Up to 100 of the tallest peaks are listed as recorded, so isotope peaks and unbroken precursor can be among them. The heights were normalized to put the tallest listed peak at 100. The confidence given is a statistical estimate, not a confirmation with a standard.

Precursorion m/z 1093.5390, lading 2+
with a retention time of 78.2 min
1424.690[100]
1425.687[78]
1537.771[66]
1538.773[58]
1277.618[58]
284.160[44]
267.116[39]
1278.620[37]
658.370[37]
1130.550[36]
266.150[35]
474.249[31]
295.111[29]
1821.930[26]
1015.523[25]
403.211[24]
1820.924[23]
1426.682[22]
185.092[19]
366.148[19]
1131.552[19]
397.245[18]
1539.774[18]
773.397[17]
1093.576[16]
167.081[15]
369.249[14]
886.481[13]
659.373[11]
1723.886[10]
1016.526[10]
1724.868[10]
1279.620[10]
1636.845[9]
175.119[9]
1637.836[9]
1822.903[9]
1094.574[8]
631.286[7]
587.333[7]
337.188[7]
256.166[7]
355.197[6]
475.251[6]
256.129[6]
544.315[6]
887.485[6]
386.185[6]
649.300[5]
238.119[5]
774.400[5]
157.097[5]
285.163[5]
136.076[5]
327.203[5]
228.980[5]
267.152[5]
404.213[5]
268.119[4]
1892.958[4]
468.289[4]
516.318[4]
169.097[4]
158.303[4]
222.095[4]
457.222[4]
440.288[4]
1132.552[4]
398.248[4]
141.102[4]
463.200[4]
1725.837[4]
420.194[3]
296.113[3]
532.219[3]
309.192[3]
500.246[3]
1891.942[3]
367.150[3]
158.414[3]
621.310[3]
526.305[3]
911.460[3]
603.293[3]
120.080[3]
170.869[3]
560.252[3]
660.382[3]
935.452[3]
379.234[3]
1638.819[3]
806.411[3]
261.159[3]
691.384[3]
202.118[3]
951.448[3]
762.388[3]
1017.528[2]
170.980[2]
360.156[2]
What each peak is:
175.119 y1
403.211 y3
474.249 y4
587.333 y5
658.370 y6
773.397 y7
886.481 y8
1015.523 y9
1130.550 y10
1277.618 y11
1424.690 y12
1537.771 y13
1636.845 y14
1723.886 y15
1820.924 y16
295.111 b2
366.148 b3
463.200 b4
649.300 b6
762.388 b7
386.185 y3-NH3
457.222 y4-NH3
532.219 b5-H2O
631.286 b6-H2O
267.116 a2
621.310 a6
141.102 internal AP-CO
157.097 internal PS-CO
167.081 internal PS-H2O
169.097 internal AP
185.092 internal PS
238.119 internal APS-H2O
256.129 internal APS
256.166 internal AIA
261.159 internal IF
266.150 internal PSV-H2O
284.160 internal PSV
355.197 internal APSV
397.245 internal PSVI
544.315 internal PSVIF
691.384 internal PSVIFF
120.080 imm(F)
136.076 imm(Y)
267.152 internal PSV-H2O iso1
268.119 a2 iso1
285.163 internal PSV iso1
296.113 b2 iso1
367.150 b3 iso1
398.248 internal PSVI iso1
404.213 y3 iso1
475.251 y4 iso1
659.373 y6 iso1
660.382 y6 iso2
774.400 y7 iso1
887.485 y8 iso1
1016.526 y9 iso1
1017.528 y9 iso2
1131.552 y10 iso1
1132.552 y10 iso2
1278.620 y11 iso1
1279.620 y11 iso2
1425.687 y12 iso1
1426.682 y12 iso2
1538.773 y13 iso1
1539.774 y13 iso2
1637.836 y14 iso1
1821.930 y16 iso1
Proposed peptide: MYAPSVIFFDEIDAIAPMR
Confidence in the match: 0.99
Alternatives: none
Modifications: none; Formula: C101H152N22O28S2; Calculated monoisotopic mass: 2185.0588 Da; Matched intensity: 88%; Neutral mass: 2185.063 Da; Stretches of unproven order: M1-Y2, P17-M18

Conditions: Digestion enzyme: trypsin. The instrument was Orbitrap Exploris 480, and the fragmentation method was HCD.